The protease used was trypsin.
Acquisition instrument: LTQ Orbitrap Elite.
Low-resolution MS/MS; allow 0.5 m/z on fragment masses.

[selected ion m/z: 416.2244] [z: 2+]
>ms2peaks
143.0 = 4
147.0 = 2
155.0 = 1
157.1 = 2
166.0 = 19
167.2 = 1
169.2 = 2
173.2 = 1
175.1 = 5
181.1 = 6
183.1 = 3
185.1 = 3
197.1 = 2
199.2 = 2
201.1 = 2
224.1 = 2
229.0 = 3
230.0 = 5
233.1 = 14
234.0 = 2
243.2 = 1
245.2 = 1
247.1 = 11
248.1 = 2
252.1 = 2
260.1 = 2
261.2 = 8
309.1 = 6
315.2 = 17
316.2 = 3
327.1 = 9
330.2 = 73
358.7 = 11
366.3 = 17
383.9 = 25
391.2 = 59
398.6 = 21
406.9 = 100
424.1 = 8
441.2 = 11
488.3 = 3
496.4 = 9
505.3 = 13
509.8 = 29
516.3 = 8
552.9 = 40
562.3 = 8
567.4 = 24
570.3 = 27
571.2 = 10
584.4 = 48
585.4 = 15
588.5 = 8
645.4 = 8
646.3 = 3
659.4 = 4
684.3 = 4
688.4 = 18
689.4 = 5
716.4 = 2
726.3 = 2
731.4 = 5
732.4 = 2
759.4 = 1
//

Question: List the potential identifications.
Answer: DGPGNPLR[Label:13C(6)] (confidence 99%)

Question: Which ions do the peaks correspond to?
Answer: 181.1 y1+, 252.1 b3-H2O+, 309.1 b4-H2O+, 327.1 b4+, 330.2 y6++, 358.7 y7++, 391.2 y3+, 406.9 prec-H2O++, 424.1 b5-NH3+, 441.2 b5+, 488.3 y4-NH3+, 505.3 y4+, 562.3 y5+, 659.4 y6+

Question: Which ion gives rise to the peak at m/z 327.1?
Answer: The m/z 327.1 peak is b4+, meaning the first 4 residues (DGPG), charge 1+.

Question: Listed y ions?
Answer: y1, y3, y4, y5, y6 and y7.

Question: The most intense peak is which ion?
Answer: m/z 406.9 = prec-H2O++; the whole peptide after loss of water.